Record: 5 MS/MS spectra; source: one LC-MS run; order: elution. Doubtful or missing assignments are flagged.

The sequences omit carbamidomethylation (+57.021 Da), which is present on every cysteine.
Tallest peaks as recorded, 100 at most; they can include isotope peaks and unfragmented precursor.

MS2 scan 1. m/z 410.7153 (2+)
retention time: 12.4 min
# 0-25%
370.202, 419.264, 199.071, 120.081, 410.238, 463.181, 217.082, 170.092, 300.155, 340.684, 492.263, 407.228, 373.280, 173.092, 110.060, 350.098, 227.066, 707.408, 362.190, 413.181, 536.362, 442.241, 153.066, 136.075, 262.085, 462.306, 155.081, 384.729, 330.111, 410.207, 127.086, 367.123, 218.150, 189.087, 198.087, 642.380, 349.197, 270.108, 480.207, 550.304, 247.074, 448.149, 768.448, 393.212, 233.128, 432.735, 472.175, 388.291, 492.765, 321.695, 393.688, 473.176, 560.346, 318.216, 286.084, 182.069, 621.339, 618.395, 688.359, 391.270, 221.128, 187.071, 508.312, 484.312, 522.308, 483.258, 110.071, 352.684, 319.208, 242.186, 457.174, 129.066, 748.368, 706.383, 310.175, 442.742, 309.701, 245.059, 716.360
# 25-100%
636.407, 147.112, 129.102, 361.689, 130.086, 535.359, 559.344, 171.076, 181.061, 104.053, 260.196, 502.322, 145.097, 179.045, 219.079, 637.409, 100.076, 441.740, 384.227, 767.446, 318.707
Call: NM(+15.99)GEILK, 99%
Modifications: oxidation on M2 | Elemental formula: C34H61N9O12S
Ion assignments:
104.053 Imm-M
129.102 y1-H2O
130.086 y1-NH3
147.112 y1
198.087 b2-CH4SO
242.186 y2-H2O
245.059 b2-NH3
260.196 y2
262.085 b2
300.155 internal GEI
373.280 y3
448.149 b4
484.312 y4-H2O
502.322 y4
559.344 y5
560.346 y5 isotope
642.380 y6-CH4SO
706.383 y6

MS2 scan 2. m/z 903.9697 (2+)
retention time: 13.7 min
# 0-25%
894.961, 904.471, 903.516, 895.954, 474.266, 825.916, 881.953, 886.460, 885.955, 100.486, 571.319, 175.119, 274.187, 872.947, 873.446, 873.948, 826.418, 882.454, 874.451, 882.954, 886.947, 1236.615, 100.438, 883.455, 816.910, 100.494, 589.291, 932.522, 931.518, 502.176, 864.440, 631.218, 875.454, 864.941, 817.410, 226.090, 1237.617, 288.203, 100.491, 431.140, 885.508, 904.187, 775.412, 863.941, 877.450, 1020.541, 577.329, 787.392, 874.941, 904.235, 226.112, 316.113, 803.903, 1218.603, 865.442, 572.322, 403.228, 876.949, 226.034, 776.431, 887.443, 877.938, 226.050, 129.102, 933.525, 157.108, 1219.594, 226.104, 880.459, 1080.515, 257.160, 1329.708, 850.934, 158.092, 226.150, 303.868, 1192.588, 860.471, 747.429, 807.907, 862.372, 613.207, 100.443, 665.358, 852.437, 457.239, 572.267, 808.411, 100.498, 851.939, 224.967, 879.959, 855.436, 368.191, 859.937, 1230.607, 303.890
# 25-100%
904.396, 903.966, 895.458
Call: RTVVDSEGRTETTVTR, 90%
Modifications: none | Elemental formula: C72H127N25O29
Ion assignments:
157.108 y1-H2O
158.092 y1-NH3
175.119 y1
571.319 b5
572.322 b5 isotope
577.329 y5
787.392 b7
807.907 b15-H2O^2+
808.411 b15-H2O^2+ isotope
816.910 b15^2+
817.410 b15^2+ isotope
825.916 y15^2+
826.418 y15^2+ isotope
894.961 precursor-H2O^2+
895.458 precursor-H2O^2+ isotope
895.954 precursor-H2O^2+ 2nd isotope
903.966 precursor^2+
1020.541 y9
1218.603 y11-H2O
1230.607 b11
1236.615 y11
1237.617 y11 isotope

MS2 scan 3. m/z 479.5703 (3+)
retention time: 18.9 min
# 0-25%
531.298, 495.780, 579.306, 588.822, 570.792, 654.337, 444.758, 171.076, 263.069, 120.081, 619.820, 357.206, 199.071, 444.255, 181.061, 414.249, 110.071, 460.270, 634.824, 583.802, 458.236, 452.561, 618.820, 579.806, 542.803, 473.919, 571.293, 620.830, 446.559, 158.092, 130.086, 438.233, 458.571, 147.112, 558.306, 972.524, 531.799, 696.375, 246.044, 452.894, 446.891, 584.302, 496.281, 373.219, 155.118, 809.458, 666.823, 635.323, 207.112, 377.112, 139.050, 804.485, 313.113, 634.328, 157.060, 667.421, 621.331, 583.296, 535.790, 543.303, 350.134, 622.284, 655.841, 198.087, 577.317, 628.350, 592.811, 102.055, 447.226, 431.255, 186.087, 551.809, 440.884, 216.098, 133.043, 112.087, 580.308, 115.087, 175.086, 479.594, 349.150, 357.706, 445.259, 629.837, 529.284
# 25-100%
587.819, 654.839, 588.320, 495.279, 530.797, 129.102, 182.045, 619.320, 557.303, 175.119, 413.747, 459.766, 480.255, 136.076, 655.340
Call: DM(+15.99)NAYIRPSPTR, 99%
Modifications: oxidation on M2 | Elemental formula: C60H97N19O20S
Ion assignments:
112.087 Imm-R-NH3
136.076 Imm-Y
158.092 y1-NH3
175.119 y1
199.071 b2-CH4SO
263.069 b2
313.113 b3-CH4SO
349.150 internal NAY
357.206 y6^2+
357.706 y6^2+ isotope
373.219 y3
377.112 b3
413.747 y7^2+
414.249 y7^2+ isotope
458.236 precursor-CH4SO^3+
458.571 precursor-CH4SO^3+ isotope
495.279 y8^2+
495.780 y8^2+ isotope
496.281 y8^2+ 2nd isotope
530.797 y9^2+
531.298 y9^2+ isotope
531.799 y9^2+ 2nd isotope
557.303 y5
558.306 y5 isotope
579.306 y10-NH3^2+
579.806 y10-NH3^2+ isotope
580.308 y10-NH3^2+ 2nd isotope
587.819 y10^2+
588.320 y10^2+ isotope
588.822 y10^2+ 2nd isotope
696.375 y6-NH3
809.458 y7-NH3
972.524 y8-NH3

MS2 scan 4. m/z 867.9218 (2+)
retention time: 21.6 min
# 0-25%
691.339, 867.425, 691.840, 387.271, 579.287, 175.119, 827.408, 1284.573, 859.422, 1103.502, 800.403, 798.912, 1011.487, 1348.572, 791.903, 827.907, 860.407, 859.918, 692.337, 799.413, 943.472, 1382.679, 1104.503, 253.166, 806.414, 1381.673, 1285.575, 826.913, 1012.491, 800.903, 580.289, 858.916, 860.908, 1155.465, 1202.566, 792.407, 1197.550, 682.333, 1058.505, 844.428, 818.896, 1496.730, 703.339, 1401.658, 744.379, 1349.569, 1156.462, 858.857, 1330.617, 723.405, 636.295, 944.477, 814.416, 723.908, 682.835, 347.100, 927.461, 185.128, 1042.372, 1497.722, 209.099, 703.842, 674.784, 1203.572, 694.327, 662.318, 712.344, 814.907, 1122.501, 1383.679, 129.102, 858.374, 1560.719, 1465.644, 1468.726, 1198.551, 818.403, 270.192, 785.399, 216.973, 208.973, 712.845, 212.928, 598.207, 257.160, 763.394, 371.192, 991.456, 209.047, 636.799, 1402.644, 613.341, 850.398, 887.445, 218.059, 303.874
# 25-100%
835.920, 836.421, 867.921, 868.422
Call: LRASNAMM(+15.99)NNNDLVR, 80%; LRASNAM(+15.99)MNNNDLVR, 5%
The fragments leave the site open.
Ion assignments, assuming the first:
175.119 y1
253.166 b2-NH3
257.160 y2-NH3
270.192 b2
387.271 y3
613.341 b6
674.784 b12^2+
744.379 b7
835.920 precursor-CH4SO^2+
836.421 precursor-CH4SO^2+ isotope
844.428 y7
858.916 precursor-H2O^2+
867.921 precursor^2+
868.422 precursor^2+ isotope
927.461 y8-CH4SO
991.456 y8
1058.505 y9-CH4SO
1122.501 y9
1284.573 b12-CH4SO
1285.575 b12-CH4SO isotope
1330.617 y12-CH4SO
1348.572 b12
1349.569 b12 isotope
1401.658 y13-CH4SO
1465.644 y13
1496.730 b14-CH4SO
1497.722 b14-CH4SO isotope
1560.719 b14

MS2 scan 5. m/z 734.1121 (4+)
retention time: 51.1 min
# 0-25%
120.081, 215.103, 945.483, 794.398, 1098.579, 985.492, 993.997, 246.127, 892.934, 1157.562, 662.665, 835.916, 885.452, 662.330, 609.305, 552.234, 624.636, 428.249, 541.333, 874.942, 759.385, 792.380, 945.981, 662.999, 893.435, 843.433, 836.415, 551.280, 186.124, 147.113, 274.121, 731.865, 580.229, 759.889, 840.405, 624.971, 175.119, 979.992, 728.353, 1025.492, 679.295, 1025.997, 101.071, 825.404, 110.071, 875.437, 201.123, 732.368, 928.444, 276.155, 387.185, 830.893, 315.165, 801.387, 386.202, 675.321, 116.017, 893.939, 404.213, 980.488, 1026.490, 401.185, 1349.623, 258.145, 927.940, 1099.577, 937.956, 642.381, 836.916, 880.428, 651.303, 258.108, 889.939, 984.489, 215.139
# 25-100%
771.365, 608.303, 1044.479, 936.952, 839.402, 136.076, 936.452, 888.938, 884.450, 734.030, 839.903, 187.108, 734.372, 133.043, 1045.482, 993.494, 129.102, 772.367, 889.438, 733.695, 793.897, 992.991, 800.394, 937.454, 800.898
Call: GKEILTDNNIPHGQCVICLYGFQEK, 99%
Modifications: only the fixed ones | Elemental formula: C128H201N35O40S2
Ion assignments:
101.071 Imm-Q
110.071 Imm-H
120.081 Imm-F
129.102 y1-H2O
133.043 Imm-C(cam)
136.076 Imm-Y
147.113 y1
186.124 b2
215.139 internal LT
246.127 internal IC-CO
258.108 internal QE
258.145 y2-H2O
274.121 internal IC
276.155 y2
315.165 b3
386.202 y3-H2O
387.185 y3-NH3
404.213 y3
428.249 b4
541.333 b5
551.280 y4
580.229 internal PHGQC
608.303 y5
609.305 y5 isotope
642.381 b6
679.295 internal PHGQCV
759.385 b14^2+
759.889 b14^2+ isotope
771.365 y6
772.367 y6 isotope
830.893 b15-NH3^2+
839.402 b15^2+
839.903 b15^2+ isotope
840.405 b15^2+ 2nd isotope
880.428 b16-NH3^2+
884.450 y7
885.452 y7 isotope
888.938 b16^2+
889.438 b16^2+ isotope
889.939 b16^2+ 2nd isotope
945.483 b17^2+
945.981 b17^2+ isotope
985.492 b9
1025.492 b18^2+
1025.997 b18^2+ isotope
1026.490 b18^2+ 2nd isotope
1044.479 y8
1045.482 y8 isotope
1098.579 b10
1099.577 b10 isotope
1157.562 y9

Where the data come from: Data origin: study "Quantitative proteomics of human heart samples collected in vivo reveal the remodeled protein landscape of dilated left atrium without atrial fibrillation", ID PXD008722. The specimen is from Homo sapiens. Experimental condition: material: right atrium biopsy; clinical group: mitral valve regurgitation; fraction: 3. Protein digestion was performed with trypsin. Fragmentation was carried out by HCD, with Q Exactive as the instrument.